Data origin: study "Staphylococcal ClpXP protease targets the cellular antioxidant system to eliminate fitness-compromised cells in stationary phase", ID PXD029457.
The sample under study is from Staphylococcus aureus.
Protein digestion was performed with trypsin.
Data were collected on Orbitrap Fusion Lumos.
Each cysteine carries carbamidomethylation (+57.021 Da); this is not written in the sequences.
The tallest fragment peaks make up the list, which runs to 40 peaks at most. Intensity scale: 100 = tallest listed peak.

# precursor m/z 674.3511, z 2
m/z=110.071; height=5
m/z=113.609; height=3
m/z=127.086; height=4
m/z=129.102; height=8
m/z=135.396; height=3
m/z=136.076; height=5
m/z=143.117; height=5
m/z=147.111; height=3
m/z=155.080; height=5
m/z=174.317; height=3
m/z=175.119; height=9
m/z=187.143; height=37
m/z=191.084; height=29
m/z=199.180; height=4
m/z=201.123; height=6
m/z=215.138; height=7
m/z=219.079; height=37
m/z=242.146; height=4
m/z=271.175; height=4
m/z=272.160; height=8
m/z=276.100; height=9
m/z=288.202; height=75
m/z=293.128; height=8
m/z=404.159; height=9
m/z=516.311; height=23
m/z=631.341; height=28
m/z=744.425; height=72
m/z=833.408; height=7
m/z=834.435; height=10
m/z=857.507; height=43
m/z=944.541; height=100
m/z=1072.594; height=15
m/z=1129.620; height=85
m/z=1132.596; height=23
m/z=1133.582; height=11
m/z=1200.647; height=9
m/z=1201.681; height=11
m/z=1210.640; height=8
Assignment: M[Oxidation]AGQSIIDLDIR
Confidence: very strong
Modifications: oxidation on M1
Elemental formula: C56H98N16O20S
Theoretical neutral mass: 1346.6864 Da
Backbone bonds with an ion: 10 of 11
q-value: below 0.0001
Residues the ladder does not order: L9-D10
What each peak is: b2-CH4SO = 155.080, y1 = 175.119, a2 = 191.084, internal SI = 201.123, b2 = 219.079, y2-NH3 = 271.175, b3 = 276.100, y2 = 288.202, b4 = 404.159, y4 = 516.311, y5 = 631.341, y6 = 744.425, y7 = 857.507, y8 = 944.541, y9 = 1072.594, y10 = 1129.620, y11 = 1200.647